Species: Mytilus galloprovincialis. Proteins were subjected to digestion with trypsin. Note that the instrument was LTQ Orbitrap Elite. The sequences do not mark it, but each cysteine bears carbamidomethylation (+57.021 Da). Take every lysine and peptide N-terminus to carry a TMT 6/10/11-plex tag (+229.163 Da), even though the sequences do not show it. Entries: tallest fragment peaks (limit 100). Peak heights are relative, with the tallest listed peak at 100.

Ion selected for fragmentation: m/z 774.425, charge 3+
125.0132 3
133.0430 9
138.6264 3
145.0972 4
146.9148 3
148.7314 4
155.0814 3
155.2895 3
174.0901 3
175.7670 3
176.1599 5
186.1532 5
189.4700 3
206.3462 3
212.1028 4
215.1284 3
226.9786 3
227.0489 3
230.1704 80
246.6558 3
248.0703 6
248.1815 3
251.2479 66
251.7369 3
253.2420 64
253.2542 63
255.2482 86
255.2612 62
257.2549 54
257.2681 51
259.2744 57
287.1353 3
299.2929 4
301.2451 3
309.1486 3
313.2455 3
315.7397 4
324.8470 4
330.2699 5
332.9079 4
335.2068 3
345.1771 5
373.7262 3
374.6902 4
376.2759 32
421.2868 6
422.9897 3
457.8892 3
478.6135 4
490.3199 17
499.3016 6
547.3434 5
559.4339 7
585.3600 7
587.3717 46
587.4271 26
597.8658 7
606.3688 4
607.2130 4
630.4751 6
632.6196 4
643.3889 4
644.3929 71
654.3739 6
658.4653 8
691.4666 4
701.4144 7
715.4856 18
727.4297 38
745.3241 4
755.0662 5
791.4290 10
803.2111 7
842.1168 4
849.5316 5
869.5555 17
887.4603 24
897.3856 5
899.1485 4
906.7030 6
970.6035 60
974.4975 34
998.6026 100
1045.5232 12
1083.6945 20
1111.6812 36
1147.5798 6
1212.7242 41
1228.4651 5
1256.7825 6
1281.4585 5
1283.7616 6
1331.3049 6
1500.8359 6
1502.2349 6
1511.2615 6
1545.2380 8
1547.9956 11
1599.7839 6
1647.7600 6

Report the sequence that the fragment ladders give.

The neutral mass of the precursor (m/z 774.425, 3+) is 2320.253 Da.

y series, C-terminal residue first, counted from water plus a proton (19.018):
y1 376.2759: +357.2581 = K(+229.16)
y2 490.3199: +114.0440 = N
y3 587.3717: +97.0518 = P
y4 644.3929: +57.0212 = G
y5 791.4290: +147.0361 = M(+15.99)
From the final y ion to the full peptide (MH+): 1529.83 = an unassigned stretch

b series (read from the N-terminus; start 1.007, a proton):
b1 587.4271: +586.4198 = K(+229.16) with the terminal +229.16
b2 658.4653: +71.0382 = A
b3 715.4856: +57.0203 = G
b5 869.5555: +154.0699 = a gap that may be G + P (this step gives no order)
b6 998.6026: +129.0471 = E
b7 1111.6812: +113.0786 = L/I
b8 1212.7242: +101.0430 = T
b9 1283.7616: +71.0374 = A

Between the cleavages of b 1283.7616 and y 791.4290, by the precursor mass: 247.08 = a gap that may be C(+57.02) + S (this step gives no order)

Putting the steps together: KAG<154.0699>ELTA<247.08>M[Oxidation]GPNK. This is not a full sequence. L = Leu or Ile.

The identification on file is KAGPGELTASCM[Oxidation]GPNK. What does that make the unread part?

Gap 154.0699 -> PG (154.074)
Gap 247.08 -> SC[Carbamidomethyl] (247.063)
The peptide's calculated mass is 2320.249 Da.

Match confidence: confident
Matched peaks: 133.0430 is immonium C(cam) | 212.1028 is internal-GPG | 230.1704 is whole tag | 376.2759 is y1 | 490.3199 is y2 | 547.3434 is b7-H2O^2+ | 559.4339 is a1 | 587.3717 is y3 | 587.4271 is b1 | 597.8658 is b8-H2O^2+ | 630.4751 is a2 | 644.3929 is y4 | 658.4653 is b2 | 715.4856 is b3 | 727.4297 is y5-CH4SO | 791.4290 is y5 | 869.5555 is b5 | 887.4603 is y6-CH4SO | 970.6035 is a6 | 974.4975 is y7-CH4SO | 998.6026 is b6 | 1045.5232 is y8-CH4SO | 1083.6945 is a7 | 1111.6812 is b7 | 1212.7242 is b8 | 1283.7616 is b9